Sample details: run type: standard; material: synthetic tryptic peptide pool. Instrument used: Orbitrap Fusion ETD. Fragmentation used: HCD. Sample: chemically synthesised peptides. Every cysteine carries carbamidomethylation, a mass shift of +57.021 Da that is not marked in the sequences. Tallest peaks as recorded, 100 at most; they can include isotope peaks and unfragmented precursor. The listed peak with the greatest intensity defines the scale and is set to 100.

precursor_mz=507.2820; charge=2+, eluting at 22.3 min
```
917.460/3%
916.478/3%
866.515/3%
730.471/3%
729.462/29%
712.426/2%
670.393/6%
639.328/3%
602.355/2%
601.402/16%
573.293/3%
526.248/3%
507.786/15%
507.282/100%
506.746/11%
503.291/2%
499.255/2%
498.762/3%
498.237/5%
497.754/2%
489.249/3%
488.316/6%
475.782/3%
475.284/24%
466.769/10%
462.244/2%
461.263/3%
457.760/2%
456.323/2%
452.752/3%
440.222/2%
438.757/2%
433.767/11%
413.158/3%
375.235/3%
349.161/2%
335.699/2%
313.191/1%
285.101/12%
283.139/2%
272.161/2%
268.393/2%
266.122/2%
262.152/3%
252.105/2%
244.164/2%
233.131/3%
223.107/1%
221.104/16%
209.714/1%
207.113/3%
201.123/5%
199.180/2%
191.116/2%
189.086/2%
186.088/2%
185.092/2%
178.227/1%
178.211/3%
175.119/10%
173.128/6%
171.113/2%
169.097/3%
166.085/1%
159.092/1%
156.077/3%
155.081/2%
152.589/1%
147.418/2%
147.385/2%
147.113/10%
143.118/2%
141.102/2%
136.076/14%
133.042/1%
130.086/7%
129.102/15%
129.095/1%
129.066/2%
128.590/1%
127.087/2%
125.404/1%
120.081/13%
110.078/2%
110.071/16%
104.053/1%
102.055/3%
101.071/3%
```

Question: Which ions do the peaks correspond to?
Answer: 101.071 -> immonium Q, 104.053 -> immonium M, 110.071 -> immonium H, 175.119 -> y1, 221.104 -> b2-CH4SO, 262.152 -> y2, 285.101 -> b2, 349.161 -> b3-CH4SO, 375.235 -> y3, 413.158 -> b3, 433.767 -> y7++, 462.244 -> b4-CH4SO, 475.284 -> prec-CH4SO++, 475.782 -> prec-CH4SO++ iso1, 488.316 -> y4, 498.762 -> prec-NH3++, 507.282 -> prec++, 507.786 -> prec++ iso1, 526.248 -> b4, 601.402 -> y5, 639.328 -> b5, 712.426 -> y6-NH3, 729.462 -> y6, 730.471 -> y6 iso1, 866.515 -> y7

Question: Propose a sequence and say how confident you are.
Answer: M[Oxidation]HQLLLSR
Confidence: secure

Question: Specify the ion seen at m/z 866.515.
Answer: m/z 866.515 is labelled y7, which refers to the last 7 residues (HQLLLSR), charge 1+.